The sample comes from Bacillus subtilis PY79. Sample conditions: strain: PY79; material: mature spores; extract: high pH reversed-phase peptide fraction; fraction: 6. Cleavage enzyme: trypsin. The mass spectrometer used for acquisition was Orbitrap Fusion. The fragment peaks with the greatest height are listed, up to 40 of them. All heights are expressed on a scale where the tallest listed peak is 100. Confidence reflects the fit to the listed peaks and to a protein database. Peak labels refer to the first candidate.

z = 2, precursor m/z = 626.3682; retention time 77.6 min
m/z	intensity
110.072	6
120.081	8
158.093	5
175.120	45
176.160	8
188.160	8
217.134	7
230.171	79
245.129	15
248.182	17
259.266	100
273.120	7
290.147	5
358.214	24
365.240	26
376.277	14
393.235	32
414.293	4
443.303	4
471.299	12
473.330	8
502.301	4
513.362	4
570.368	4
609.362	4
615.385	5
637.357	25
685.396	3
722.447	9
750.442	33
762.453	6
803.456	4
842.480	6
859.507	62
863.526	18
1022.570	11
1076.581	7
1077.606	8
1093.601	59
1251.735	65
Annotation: [(120.081, "immonium F"), (158.093, "y1-NH3"), (175.120, "y1"), (230.171, "intact tag"), (273.120, "y2-NH3"), (290.147, "y2"), (358.214, "int. PFL"), (365.240, "a1"), (393.235, "b1"), (471.299, "int. PFLL"), (502.301, "y4"), (570.368, "int. PFLLV"), (609.362, "a3"), (615.385, "y5"), (637.357, "b3"), (685.396, "int. PFLLVD"), (722.447, "a4"), (750.442, "b4"), (762.453, "y6"), (842.480, "y7-NH3"), (859.507, "y7"), (863.526, "b5"), (1251.735, "p")]
Match: [TMT6plex]-YPFLLVDR (prob. 0.99)
Elemental formula: C58[13C]4H95N12[15N]O14; Theoretical neutral mass: 1250.7226 Da; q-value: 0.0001; Residues the ladder does not order: none